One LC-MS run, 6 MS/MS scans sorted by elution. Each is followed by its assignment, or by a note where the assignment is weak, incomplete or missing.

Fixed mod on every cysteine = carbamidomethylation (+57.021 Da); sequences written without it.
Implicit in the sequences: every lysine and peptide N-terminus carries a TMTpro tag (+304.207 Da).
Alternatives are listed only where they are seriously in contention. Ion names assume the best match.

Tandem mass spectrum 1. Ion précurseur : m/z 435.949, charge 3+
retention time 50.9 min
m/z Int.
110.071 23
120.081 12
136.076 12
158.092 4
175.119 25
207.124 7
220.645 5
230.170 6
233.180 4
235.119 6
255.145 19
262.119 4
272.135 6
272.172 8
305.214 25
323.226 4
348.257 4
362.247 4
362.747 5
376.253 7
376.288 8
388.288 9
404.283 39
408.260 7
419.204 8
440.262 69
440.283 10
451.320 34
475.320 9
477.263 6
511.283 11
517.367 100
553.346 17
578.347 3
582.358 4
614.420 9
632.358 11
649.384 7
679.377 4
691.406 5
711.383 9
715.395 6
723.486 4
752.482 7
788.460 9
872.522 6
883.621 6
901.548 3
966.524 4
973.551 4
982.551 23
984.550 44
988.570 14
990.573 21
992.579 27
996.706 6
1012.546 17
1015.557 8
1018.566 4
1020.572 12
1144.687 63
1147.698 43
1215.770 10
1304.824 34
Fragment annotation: 175.119 -> y1, 272.172 -> y2, 440.262 -> y4, 553.346 -> y5, 404.283 -> b1, 517.367 -> b2, 614.420 -> b3, 158.092 -> y1-NH3, 255.145 -> y2-NH3, 376.288 -> a1, 110.071 -> Imm-H, 305.214 -> whole tag
Rank 1: VIPHLPAPR via the M+2 peak
Certainty: 90%
Runners-up: none
Mods: only the fixed ones
Theoretical neutral mass: 1302.8097 Da
Intensity explained: 37%

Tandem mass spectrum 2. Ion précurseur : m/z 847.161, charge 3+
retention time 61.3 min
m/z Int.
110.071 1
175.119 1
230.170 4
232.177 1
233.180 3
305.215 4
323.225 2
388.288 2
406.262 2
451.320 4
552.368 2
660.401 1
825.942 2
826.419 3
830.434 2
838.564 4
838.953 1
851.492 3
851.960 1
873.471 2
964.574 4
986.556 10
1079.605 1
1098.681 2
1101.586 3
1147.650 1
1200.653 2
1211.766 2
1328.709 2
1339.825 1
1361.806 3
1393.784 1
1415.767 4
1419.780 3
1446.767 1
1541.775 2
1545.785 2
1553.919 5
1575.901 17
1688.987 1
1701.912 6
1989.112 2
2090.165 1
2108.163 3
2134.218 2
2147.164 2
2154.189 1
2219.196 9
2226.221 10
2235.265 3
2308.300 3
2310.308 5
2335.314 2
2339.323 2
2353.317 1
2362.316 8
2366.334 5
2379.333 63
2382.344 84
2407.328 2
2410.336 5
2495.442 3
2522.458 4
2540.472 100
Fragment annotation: 451.320 -> y1, 552.368 -> y2, 851.492 -> y6, 964.574 -> y7, 1101.586 -> y8, 1200.653 -> y9, 1328.709 -> y10, 1701.912 -> y13, 2134.218 -> y14, 406.262 -> b1, 838.564 -> b2, 1098.681 -> b4, 1211.766 -> b5, 1339.825 -> b6, 1575.901 -> b8, 1688.987 -> b9, 305.215 -> whole tag
Rank 1: TKPYIQVDIGGGQTK with a sodium ion in place of a proton (+21.982 Da); the site is not settled
Certainty: 40%
Runners-up: none

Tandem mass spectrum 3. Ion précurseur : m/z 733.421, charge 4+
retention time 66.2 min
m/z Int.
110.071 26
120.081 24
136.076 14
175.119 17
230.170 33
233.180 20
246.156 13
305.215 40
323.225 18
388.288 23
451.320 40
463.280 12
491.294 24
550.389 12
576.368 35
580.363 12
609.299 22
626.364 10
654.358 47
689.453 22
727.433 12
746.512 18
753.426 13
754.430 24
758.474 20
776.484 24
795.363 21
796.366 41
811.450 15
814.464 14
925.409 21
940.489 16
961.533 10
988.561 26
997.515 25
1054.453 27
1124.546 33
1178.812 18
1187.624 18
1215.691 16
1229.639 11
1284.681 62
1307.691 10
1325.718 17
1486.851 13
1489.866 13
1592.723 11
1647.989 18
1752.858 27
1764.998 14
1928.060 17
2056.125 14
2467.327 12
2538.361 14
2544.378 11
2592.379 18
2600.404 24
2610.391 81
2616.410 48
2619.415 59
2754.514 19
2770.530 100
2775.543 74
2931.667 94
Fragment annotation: 451.320 -> y1, 550.389 -> y2, 746.512 -> y4, 1178.812 -> y5, 1764.998 -> y11, 1928.060 -> y12, 2056.125 -> y13, 463.280 -> b2, 576.368 -> b3, 689.453 -> b4, 776.484 -> b5, 1752.858 -> b14, 758.474 -> b5-H2O, 136.076 -> Imm-Y, 305.215 -> whole tag
Rank 1: SALLSVQYSSTSSDKPVVK + a sodium ion in place of a proton (+21.982 Da) (site open)
Certainty: 90%
Runners-up: none

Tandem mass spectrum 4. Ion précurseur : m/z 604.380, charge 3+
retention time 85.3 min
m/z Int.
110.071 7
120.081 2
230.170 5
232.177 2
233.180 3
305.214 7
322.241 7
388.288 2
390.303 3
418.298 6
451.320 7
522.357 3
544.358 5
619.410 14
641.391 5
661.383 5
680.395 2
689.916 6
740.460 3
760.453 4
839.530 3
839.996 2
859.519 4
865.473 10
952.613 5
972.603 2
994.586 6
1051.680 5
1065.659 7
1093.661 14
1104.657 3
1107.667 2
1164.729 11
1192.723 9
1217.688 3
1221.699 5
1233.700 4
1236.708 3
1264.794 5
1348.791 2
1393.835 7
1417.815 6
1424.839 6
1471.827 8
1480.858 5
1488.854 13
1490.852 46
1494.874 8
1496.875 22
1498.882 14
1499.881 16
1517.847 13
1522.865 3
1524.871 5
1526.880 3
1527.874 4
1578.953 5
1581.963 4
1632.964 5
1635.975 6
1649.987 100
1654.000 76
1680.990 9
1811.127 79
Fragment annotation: -
Rank 1: unknown

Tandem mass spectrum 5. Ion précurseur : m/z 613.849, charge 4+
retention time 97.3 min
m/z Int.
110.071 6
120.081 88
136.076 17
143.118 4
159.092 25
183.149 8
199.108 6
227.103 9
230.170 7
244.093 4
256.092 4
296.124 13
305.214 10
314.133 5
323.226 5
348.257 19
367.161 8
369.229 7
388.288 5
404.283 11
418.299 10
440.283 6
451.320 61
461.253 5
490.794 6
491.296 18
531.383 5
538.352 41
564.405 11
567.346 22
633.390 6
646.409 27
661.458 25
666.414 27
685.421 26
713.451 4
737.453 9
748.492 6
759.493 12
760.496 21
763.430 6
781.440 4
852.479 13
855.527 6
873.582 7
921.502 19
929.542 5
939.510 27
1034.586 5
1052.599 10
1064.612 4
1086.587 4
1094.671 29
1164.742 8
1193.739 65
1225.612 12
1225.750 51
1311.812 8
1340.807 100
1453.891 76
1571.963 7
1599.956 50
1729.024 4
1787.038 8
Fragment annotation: 451.320 -> y1, 538.352 -> y2, 685.421 -> y3, 855.527 -> y5, 404.283 -> b1, 567.346 -> b2, 666.414 -> b3, 737.453 -> b4, 852.479 -> b5, 939.510 -> b6, 1052.599 -> b7, 921.502 -> b6-H2O, 1034.586 -> b7-H2O, 244.093 -> internal-GEG, 120.081 -> Imm-F, 136.076 -> Imm-Y, 305.214 -> whole tag
Rank 1: VYVADSLISSAGEGLFSK via the M+1 peak
Certainty: 99%
Runners-up: none
Mods: only the fixed ones
Theoretical neutral mass: 2450.3554 Da
Intensity explained: 35%

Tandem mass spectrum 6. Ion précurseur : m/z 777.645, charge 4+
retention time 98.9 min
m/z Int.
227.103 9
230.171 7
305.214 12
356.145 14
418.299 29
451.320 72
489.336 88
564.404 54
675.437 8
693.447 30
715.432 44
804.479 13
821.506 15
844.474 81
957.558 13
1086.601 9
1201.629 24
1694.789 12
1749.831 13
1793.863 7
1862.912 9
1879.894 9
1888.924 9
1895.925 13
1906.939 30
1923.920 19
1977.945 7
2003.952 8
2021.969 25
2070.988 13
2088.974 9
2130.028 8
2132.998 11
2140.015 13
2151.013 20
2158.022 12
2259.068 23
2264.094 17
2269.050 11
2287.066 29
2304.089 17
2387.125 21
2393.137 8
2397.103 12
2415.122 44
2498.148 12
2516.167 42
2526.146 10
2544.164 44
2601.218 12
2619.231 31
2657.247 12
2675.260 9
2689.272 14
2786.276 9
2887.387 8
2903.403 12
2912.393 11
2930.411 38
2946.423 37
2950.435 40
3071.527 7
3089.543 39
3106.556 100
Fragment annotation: 451.320 -> y1, 564.404 -> y2, 693.447 -> y3, 821.506 -> y4, 1694.789 -> y11, 1793.863 -> y12, 1906.939 -> y13, 2021.969 -> y14, 2151.013 -> y15, 2264.094 -> y16, 2393.137 -> y17, 2619.231 -> y19, 418.299 -> b1, 489.336 -> b2, 715.432 -> b4, 844.474 -> b5, 957.558 -> b6, 1086.601 -> b7, 1201.629 -> b8, 1923.920 -> b14, 2070.988 -> b15, 2158.022 -> b16, 2287.066 -> b17, 2415.122 -> b18, 2544.164 -> b19, 2657.247 -> b20, 675.437 -> y3-H2O, 804.479 -> y4-NH3, 1888.924 -> y13-H2O, 2003.952 -> y14-H2O, 2132.998 -> y15-H2O, 2601.218 -> y19-H2O, 2140.015 -> b16-H2O, 2269.050 -> b17-H2O, 2397.103 -> b18-H2O, 2526.146 -> b19-H2O, 1895.925 -> a14, 2130.028 -> a16, 2259.068 -> a17, 2387.125 -> a18, 2516.167 -> a19, 227.103 -> internal-PE, 356.145 -> internal-PEE, 305.214 -> whole tag
Rank 1: LAPEELEDLVQNTEFSEQELK with a calcium ion in place of two protons (+37.947 Da); the site is not settled
Certainty: 90%
Runners-up: none

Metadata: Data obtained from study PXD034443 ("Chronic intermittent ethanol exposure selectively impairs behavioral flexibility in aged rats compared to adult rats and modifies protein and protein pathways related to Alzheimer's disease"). Sample origin: Rattus norvegicus. The digest was prepared with trypsin. Mass spectrometer used: Q Exactive HF.